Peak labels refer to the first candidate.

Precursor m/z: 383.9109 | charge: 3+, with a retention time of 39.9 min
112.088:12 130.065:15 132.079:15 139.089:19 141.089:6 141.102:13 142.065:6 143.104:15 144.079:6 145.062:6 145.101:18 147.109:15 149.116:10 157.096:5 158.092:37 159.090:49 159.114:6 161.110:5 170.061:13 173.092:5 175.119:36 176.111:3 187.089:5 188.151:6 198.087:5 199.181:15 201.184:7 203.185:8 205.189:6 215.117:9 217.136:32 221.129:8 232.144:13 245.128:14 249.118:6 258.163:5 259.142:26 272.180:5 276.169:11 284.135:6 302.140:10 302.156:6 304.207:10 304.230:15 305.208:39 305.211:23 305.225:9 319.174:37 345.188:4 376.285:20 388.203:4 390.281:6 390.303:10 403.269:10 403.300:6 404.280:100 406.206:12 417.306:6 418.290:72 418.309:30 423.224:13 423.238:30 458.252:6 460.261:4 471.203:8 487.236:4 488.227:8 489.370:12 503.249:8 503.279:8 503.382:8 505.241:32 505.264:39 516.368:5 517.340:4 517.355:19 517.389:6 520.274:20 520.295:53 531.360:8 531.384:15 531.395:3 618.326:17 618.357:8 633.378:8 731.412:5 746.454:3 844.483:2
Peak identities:
y1	175.119
y2	276.169
y3	423.238
y4	520.295
y5	633.378
y6	746.454
b1	404.280
b2	517.355
y1-NH3	158.092
y2-NH3	259.142
y3-NH3	406.206
a1	376.285
a2	489.370
Imm-R-NH3	112.088
whole tag	305.211
Best hit: (itraq8)-VLLPFTR
Assignment confidence: 0.99
Modified residues: an iTRAQ 8-plex tag on the N-terminus | Molecular formula: C48[13C]7H92N13[15N]O12 | Theoretical neutral mass: 1148.7224 Da | Error: -10.0 ppm | Explained intensity: 31% | Bond coverage: 6 of 6 | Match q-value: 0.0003 | Source protein: Nucleoporin 210 (NUP210, A0ABI7XE56) | Residues: 35-41 | Residues whose order the peaks leave open: none

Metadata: The biological source of the sample is Felis catus. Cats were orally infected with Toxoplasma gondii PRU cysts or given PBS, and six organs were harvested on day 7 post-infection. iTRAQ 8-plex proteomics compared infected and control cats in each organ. Sample conditions: time: 7 days post-infection. Digestion: trypsin. Data acquired on TripleTOF 5600.